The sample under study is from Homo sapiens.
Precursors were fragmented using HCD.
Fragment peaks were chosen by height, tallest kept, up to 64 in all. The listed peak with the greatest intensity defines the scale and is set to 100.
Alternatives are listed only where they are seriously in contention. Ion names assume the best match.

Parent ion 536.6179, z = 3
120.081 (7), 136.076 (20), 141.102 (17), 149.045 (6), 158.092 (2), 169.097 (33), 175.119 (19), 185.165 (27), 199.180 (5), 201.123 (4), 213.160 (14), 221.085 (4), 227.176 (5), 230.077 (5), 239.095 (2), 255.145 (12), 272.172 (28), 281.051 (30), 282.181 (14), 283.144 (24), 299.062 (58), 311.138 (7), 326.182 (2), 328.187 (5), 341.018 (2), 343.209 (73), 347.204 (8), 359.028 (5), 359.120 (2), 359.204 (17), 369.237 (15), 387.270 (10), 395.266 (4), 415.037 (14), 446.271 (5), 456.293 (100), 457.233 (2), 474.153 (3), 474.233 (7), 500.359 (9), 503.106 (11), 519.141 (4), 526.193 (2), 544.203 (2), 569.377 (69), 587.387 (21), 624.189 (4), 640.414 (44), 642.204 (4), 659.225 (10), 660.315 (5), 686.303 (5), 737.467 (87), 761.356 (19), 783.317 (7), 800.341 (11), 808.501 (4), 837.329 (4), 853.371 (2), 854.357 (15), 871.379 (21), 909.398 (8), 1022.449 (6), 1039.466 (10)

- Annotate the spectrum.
  175.12 [y(1)] | 272.17 [y(2)] | 343.21 [y(3)] | 456.29 [y(4)] | 569.38 [y(5)] | 640.41 [y(6)] | 737.47 [y(7)] | 369.24 [y(7)^2] | 808.50 [y(8)] | 213.16 [b(2)] | 328.19 [b(3)] | 457.23 [b(4)] | 686.30 [b(6)] | 800.34 [b(7)] | 871.38 [b(8)] | 1039.47 [b(10)] | 158.09 [y(1)-NH3] | 255.15 [y(2)-NH3] | 326.18 [y(3)-NH3] | 783.32 [b(7)-NH3] | 853.37 [b(8)-H2O] | 854.36 [b(8)-NH3] | 1022.45 [b(10)-NH3] | 185.17 [a(2)] | 141.10 [AP-CO internal] | 169.10 [AP internal] | 199.18 [LL-CO internal] | 227.18 [LL internal] | 230.08 [ND internal] | 282.18 [PAL internal] | 359.12 [DEN internal] | 395.27 [PALL internal]

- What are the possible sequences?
  VLDENDNAPALLAPR (99%)

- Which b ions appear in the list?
  b2, b3, b4, b6, b7, b8 and b10.

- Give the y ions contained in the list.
  y1, y2, y3, y4, y5, y6, y7 and y8.

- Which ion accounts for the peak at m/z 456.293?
  The identity of the m/z 456.293 peak is y(4): the last 4 residues (LAPR), charge 1+.